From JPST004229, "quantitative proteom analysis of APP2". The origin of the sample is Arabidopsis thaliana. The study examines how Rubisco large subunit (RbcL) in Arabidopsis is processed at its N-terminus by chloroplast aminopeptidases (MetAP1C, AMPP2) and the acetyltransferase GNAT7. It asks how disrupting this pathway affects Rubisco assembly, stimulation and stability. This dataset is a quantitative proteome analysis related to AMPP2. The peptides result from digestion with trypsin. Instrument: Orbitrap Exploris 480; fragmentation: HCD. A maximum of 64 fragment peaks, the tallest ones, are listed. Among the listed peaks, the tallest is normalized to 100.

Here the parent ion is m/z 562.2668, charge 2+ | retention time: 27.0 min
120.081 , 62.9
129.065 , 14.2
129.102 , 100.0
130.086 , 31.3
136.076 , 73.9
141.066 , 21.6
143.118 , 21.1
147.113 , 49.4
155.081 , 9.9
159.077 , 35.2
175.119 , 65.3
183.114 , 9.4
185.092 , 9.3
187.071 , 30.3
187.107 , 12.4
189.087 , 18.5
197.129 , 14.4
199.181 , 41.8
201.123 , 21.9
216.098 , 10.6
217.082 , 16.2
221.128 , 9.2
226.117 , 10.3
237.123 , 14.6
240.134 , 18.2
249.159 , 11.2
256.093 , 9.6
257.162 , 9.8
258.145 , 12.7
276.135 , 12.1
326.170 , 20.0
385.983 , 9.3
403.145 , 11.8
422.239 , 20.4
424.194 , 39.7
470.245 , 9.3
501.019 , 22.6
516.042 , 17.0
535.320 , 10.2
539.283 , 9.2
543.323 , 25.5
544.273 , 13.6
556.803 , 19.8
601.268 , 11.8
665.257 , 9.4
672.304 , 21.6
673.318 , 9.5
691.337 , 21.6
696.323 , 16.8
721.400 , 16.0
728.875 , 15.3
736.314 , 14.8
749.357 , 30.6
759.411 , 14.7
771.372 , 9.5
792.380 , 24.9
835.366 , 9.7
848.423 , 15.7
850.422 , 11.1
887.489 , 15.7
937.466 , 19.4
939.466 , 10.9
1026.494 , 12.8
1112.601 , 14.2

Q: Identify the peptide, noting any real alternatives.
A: GESEDAIFQK, confident

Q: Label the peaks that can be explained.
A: y1-H2O (129.10), imm F (120.08), y1 (147.11), a2 (159.08), y1-NH3 (130.09), b2 (187.07), y3 (422.24), y8 (937.47), y6 (721.40), y2-NH3 (258.15), b4 (403.15), y7 (850.42), y4 (535.32), y2-H2O (257.16), b3-H2O (256.09)
Probable second peptide in the scan: HTGQPLDVVANNM(ox)DR/3 at m/z 561.60, with y1 (175.12), b4 (424.19), b7 (749.36), y7 (835.37), b8 (848.42)